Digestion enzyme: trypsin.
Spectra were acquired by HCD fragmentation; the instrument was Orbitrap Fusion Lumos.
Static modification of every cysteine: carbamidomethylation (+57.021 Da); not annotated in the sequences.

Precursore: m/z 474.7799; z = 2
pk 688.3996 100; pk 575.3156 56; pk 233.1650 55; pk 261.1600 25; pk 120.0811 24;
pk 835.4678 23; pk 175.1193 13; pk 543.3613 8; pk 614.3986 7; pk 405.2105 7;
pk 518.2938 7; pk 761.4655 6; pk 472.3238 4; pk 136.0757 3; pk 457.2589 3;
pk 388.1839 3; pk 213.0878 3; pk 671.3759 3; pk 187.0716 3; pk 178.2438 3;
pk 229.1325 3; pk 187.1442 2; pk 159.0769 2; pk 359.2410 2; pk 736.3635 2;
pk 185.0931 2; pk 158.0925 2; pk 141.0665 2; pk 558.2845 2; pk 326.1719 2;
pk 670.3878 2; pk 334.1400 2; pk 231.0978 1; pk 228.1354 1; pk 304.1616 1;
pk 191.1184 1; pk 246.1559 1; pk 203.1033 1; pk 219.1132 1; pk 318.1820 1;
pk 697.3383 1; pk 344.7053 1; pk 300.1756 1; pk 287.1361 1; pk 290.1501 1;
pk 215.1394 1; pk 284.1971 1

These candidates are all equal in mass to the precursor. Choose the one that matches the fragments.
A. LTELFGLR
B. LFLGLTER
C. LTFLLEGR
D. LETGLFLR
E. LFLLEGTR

B. b and y ions matched to peaks: 4 for A, 9 for B, 3 for C, 2 for D and 6 for E.

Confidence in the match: confident
Fragment annotation: 120.0811 immonium F, 158.0925 y1-NH3, 175.1193 y1, 187.1442 int LT-CO, 203.1033 int TE-CO, 213.0878 int TE-H2O, 215.1394 int LT, 231.0978 int TE, 233.1650 a2, 261.1600 b2, 284.1971 int LGL, 287.1361 y2-NH3, 304.1616 y2, 318.1820 int FLG, 344.7053 y6 2+, 388.1839 y3-NH3, 405.2105 y3, 518.2938 y4, 558.2845 y5-NH3, 575.3156 y5, 670.3878 y6-H2O, 671.3759 y6-NH3, 688.3996 y6, 835.4678 y7
Likely interfering peptide: GEFAALLAR, 2+, precursor 474.27. Ions: 187.0716 b2, 246.1559 y2, 334.1400 b3, 359.2410 y3, 472.3238 y4, 543.3613 y5, 614.3986 y6, 761.4655 y7